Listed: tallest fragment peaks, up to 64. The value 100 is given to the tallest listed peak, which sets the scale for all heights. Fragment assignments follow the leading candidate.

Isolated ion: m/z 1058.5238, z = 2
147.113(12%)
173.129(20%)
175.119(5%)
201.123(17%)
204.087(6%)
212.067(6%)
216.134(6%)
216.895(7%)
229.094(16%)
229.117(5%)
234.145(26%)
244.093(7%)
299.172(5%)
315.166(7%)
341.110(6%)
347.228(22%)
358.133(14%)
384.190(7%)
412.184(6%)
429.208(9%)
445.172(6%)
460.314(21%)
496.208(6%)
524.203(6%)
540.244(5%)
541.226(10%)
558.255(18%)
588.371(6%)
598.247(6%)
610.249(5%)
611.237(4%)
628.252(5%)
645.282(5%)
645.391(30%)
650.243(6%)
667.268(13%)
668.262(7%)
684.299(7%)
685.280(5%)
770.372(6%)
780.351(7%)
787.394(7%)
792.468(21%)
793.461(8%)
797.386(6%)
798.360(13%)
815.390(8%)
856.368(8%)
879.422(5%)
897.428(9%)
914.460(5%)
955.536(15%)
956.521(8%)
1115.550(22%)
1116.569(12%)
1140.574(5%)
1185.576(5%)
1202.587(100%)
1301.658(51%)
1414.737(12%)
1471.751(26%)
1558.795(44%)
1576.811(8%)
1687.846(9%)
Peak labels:
y(1): 147.11
y(2): 234.15
y(3): 347.23
y(4): 460.31
y(5): 588.37
y(6): 645.39
y(7): 792.47
y(8): 955.54
y(9): 1115.55
y(10): 1202.59
y(11): 1301.66
y(12): 1414.74
y(13): 1471.75
y(14): 1558.80
y(15): 1687.85
b(2): 201.12
b(3): 315.17
b(4): 429.21
b(5): 558.26
b(6): 645.28
b(8): 815.39
b(9): 914.46
y(2)-H2O: 216.13
y(10)-NH3: 1185.58
b(4)-NH3: 412.18
b(5)-H2O: 540.24
b(5)-NH3: 541.23
b(6)-NH3: 628.25
b(7)-H2O: 684.30
b(7)-NH3: 685.28
b(8)-H2O: 797.39
b(8)-NH3: 798.36
b(9)-NH3: 897.43
a(2): 173.13
a(8): 787.39
internal-NN: 229.09
internal-NE: 244.09
internal-GQL: 299.17
internal-NNE: 358.13
Likeliest peptide: SLNNESGLVSC[Carbamidomethyl]YFGQLLSK
Estimated confidence: confident, 99%
Not ruled out: none found
Chemical formula: C92H146N24O31S | Monoisotopic mass: 2115.0307 Da | Matched intensity: 79% | Neutral mass: 2115.033 Da | Specificity: one end was not made by the enzyme | Order not fixed by the main ion series: S1-L2

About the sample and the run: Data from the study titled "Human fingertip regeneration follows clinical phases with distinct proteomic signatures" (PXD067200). Sample source (organism): Homo sapiens. Conditions of this sample: material: wound fluid; clinical group: fingertip amputation wound; treatment: silicone finger cap. The protein sample was treated with trypsin for digestion. MS instrument: Q Exactive HF.